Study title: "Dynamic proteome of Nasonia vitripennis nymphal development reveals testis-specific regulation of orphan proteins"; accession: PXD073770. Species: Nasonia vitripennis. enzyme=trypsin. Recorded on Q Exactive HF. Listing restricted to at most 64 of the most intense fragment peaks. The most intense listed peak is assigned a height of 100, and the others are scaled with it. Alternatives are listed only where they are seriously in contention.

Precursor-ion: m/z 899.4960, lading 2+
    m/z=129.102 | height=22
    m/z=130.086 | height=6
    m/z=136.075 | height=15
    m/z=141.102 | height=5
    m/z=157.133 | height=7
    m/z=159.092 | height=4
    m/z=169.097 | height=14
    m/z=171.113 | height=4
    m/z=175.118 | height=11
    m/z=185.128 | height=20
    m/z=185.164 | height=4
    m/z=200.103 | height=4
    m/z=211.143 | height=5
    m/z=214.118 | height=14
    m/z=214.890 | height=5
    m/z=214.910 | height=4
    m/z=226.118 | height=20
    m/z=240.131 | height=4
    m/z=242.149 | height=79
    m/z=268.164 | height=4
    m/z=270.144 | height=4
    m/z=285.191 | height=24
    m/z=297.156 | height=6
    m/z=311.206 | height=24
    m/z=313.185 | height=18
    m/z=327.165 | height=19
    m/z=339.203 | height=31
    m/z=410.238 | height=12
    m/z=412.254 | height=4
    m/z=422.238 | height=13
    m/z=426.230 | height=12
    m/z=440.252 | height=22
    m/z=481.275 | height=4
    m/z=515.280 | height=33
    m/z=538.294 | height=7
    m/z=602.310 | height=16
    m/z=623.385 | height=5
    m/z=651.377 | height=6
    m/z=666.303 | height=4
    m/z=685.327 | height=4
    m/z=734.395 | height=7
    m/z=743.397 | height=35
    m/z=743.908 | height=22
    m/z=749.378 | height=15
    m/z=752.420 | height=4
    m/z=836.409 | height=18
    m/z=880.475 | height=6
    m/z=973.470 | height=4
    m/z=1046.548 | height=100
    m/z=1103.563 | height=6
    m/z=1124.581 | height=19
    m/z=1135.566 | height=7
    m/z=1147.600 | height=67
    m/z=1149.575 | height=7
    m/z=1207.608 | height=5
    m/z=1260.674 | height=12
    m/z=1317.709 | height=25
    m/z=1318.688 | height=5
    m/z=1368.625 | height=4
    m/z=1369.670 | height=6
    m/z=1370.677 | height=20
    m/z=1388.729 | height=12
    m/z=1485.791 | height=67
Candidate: ALGAPAGITPISFSPAAEK, 90%
Modified residues: none
Calculated monoisotopic mass: 1796.9672 Da
Intensity explained: 73%
Bonds covered: 12 of 18
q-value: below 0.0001
Measured neutral mass: 1796.977 Da
Explained peaks:
mz,ion
515.28,y5
602.31,y6 +S
749.38,y7 +F
836.41,y8 +S
1046.55,y10 +PI
1147.60,y11 +T
1260.67,y12 +I
1317.71,y13 +G
1388.73,y14 +A
1485.79,y15 +P
743.40,y15++
185.13,b2 +AL
242.15,b3 +G
313.19,b4 +A
410.24,b5 +P
481.28,b6 +A
538.29,b7 +G
651.38,b8 +I
752.42,b9 +T
129.10,y1-H2O
130.09,y1-NH3
734.40,y15-H2O++
157.13,a2
285.19,a4
623.39,a8
141.10,AP-CO internal
169.10,AP internal
171.11,LG internal
211.14,PI internal
226.12,GAP internal
240.13,APA internal
297.16,GAPA internal
327.17,SPAA internal
339.20,LGAP internal